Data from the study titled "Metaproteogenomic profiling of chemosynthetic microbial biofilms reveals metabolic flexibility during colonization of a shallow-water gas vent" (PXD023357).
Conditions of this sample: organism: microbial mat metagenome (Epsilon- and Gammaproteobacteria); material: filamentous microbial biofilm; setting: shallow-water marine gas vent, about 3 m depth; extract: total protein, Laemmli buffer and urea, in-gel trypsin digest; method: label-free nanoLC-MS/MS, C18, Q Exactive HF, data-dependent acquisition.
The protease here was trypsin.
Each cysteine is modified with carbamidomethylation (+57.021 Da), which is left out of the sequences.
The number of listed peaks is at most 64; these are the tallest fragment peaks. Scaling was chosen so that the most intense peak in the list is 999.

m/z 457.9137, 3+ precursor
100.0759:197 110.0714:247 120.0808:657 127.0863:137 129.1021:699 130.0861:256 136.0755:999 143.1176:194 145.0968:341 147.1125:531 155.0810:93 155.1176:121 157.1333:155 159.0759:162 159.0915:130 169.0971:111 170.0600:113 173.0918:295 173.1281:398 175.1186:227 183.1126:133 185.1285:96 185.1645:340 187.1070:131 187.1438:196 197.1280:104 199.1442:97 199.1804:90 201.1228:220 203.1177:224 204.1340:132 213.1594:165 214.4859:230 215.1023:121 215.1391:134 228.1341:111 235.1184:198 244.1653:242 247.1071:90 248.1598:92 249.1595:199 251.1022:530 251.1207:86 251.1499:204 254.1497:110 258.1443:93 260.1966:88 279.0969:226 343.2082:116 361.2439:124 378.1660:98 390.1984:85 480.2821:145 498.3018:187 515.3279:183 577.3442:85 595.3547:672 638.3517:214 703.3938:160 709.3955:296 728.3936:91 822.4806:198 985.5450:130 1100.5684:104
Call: ATVDYLNPHLTK
Match confidence: 99%
Mods: none
Elemental formula: C62H98N16O19
Monoisotopic mass: 1370.7194 Da
Precursor mass error: -0.1 ppm
Neutral mass: 1370.719 Da
Order not fixed by the main ion series: A1-T2
Labelled peaks:
y1 +K 147.1125
y2 +T 248.1598
y3 +L 361.2439
y4 +H 498.3018
y5 +P 595.3547
y6 +N 709.3955
y7 +L 822.4806
y8 +Y 985.5450
y9 +D 1100.5684
b2 +AT 173.0918
y1-H2O 129.1021
y1-NH3 130.0861
y5-H2O 577.3442
b2-H2O 155.0810
b3-H2O 254.1497
a2 145.0968
a3 244.1653
int VDY 378.1660
imm(H) 110.0714
imm(Y) 136.0755